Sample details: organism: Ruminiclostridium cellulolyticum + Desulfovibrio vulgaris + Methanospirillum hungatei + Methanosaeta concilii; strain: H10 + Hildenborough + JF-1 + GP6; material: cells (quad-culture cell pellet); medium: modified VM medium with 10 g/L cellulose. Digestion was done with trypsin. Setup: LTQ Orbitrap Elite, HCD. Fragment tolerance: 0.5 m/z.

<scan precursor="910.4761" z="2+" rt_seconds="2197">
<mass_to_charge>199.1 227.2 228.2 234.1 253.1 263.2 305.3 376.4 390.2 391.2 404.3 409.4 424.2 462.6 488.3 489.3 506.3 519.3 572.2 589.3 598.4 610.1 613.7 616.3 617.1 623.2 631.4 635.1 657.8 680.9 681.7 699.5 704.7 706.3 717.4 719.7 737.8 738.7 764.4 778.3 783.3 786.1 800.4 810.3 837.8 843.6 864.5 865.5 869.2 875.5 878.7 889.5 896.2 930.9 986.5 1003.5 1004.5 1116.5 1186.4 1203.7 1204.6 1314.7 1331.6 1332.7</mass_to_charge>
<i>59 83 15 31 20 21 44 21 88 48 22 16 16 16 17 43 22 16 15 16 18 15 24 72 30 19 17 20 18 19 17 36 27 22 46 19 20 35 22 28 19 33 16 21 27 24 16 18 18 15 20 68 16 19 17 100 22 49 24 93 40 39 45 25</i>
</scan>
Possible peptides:
  LLYVQSINGDTPDVASK, probability 99%
Mods: none | Mass error: +0.7 ppm | Bond coverage: 13 of 16 | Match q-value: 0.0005 | Organism: Ruminiclostridium cellulolyticum | Stretches of unproven order: G9-D10, S16-K17
Ions assigned:
199.1	a2
227.2	b2
234.1	y2
305.3	y3
390.2	b3
404.3	y4
489.3	b4
519.3	y5
589.3	a5
598.4	y6-H2O
616.3	y6
717.4	y7
889.5	y9
986.5	y10-NH3
1003.5	y10
1004.5	y10 M+1
1116.5	y11
1203.7	y12
1331.6	y13
1332.7	y13 M+1